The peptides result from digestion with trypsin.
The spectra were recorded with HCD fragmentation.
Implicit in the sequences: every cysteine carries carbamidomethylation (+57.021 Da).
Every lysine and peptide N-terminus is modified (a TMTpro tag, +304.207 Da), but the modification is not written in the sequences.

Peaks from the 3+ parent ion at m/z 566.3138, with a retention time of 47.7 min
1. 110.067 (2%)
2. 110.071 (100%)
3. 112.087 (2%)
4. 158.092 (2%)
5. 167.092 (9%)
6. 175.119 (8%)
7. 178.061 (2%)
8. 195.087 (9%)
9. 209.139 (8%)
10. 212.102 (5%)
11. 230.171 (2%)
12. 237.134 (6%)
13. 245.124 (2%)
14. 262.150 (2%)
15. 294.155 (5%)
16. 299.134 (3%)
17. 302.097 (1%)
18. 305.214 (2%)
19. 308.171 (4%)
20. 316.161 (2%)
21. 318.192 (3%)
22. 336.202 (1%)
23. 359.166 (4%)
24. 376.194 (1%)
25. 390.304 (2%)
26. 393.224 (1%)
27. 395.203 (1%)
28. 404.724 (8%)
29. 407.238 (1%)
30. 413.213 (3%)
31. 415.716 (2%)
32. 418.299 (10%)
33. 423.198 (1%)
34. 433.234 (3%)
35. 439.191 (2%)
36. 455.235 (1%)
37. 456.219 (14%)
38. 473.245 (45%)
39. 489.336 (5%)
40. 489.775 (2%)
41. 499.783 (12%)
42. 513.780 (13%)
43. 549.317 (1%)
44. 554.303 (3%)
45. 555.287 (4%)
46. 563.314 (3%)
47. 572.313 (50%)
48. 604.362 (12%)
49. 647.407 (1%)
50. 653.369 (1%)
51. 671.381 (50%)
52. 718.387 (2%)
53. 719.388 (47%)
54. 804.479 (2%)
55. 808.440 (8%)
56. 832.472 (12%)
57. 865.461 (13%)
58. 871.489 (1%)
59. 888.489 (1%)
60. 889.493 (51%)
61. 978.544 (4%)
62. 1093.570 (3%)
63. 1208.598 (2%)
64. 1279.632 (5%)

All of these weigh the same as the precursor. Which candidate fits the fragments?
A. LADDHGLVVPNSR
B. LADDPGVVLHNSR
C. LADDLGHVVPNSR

C, that is, LADDLGHVVPNSR.

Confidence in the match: 99%
Ion assignments: 175.119: y1, 262.150: y2, 376.194: y3, 473.245: y4, 572.313: y5, 671.381: y6, 808.440: y7, 404.724: y7^2, 865.461: y8, 433.234: y8^2, 978.544: y9, 489.775: y9^2, 1093.570: y10, 1208.598: y11, 1279.632: y12, 418.299: b1, 489.336: b2, 604.362: b3, 719.388: b4, 832.472: b5, 889.493: b6, 513.780: b7^2, 563.314: b8^2, 158.092: y1-NH3, 245.124: y2-NH3, 359.166: y3-NH3, 455.235: y4-H2O, 456.219: y4-NH3, 554.303: y5-H2O, 555.287: y5-NH3, 653.369: y6-H2O, 871.489: b6-H2O, 390.304: a1, 804.479: a5, 167.092: internal-GH-CO, 195.087: internal-GH, 209.139: internal-HV-CO, 212.102: internal-PN, 237.134: internal-HV, 294.155: internal-GHV, 299.134: internal-PNS, 302.097: internal-ADD, 308.171: internal-LGH, 336.202: internal-HVV, 393.224: internal-GHVV, 407.238: internal-LGHV, 423.198: internal-DLGH, 110.071: H immonium, 112.087: R-NH3 immonium, 305.214: tag ion